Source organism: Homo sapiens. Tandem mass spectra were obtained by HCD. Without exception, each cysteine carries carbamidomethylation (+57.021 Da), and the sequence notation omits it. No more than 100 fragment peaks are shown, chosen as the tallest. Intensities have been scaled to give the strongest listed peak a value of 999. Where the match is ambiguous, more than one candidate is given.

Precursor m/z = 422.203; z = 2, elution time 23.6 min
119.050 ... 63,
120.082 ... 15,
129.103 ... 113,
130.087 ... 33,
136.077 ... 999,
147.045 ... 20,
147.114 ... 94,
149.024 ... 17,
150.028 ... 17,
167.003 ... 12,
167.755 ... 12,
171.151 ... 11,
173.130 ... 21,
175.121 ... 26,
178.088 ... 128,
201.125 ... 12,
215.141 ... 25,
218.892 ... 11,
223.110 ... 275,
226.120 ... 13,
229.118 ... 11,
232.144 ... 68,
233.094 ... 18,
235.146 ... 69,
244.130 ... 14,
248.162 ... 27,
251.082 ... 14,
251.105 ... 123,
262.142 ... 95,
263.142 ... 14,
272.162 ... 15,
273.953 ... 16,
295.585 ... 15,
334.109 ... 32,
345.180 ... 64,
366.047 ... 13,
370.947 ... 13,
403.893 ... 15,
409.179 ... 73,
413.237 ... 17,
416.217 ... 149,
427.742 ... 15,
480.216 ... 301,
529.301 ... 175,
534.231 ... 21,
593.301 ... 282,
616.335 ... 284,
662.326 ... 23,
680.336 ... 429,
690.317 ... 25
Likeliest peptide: YSIAM[Oxidation]DK
How sure: 0.99
Other contenders: n/a
Mods: oxidation on M5
Elemental formula: C36H58N8O13S
Monoisotopic mass: 842.3844 Da
Share of listed intensity explained: 83%
Backbone bonds with an ion: 6 of 6
From protein: Gastric inhibitory polypeptide (GIP, P09681)
Measured neutral mass: 842.391 Da
Stretches of unproven order: none
Peak assignments: y1 (147.11), y2 (262.14), y3 (409.18), y4 (480.22), y5 (593.30), y6 (680.34), b2 (251.11), y1-18 (129.10), y1-17 (130.09), y2-18 (244.13), y3-64 (345.18), y4-64 (416.22), y5-64 (529.30), y6-64 (616.34), y6-18 (662.33), b2-18 (233.09), a2 (223.11), internal SI-28 (173.13), internal SI (201.13), internal SIA (272.16), internal AM[Oxidation]D (334.11), Imm-Y (136.08)